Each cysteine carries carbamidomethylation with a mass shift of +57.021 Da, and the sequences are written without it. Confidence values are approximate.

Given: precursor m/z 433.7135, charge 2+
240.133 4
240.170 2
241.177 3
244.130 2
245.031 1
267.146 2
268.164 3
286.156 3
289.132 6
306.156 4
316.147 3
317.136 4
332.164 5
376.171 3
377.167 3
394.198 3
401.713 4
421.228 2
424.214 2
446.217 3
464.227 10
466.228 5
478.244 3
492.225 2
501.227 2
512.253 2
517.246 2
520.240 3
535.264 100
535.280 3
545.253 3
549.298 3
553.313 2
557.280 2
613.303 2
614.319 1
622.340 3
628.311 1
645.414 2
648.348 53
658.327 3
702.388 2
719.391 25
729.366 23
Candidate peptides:
  M(+15.99)AIAASMR (confidence 99%)
Modified residues: oxidation on M1
Intensity explained: 67%
Cleavages seen: 5 of 7
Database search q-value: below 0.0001
Precursor neutral mass: 865.412 Da
Order taken from the database: A5-S6, M7-R8
Labelled peaks: y5 = 535.264, y6 = 648.348, y7 = 719.391, y4 = 464.227, y2-NH3 = 289.132, b3 = 332.164, precursor-CH4SO²⁺ = 401.713, y2 = 306.156, y4-H2O = 446.217, b3-CH4SO = 268.164, y5-H2O = 517.246, b7-CH4SO = 628.311

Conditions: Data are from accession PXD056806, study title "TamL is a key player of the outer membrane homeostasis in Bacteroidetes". The sample originates from Flavobacterium johnsoniae. Sample conditions: medium: CYE medium. Cleavage enzyme: trypsin. The mass spectrometer was timsTOF Pro.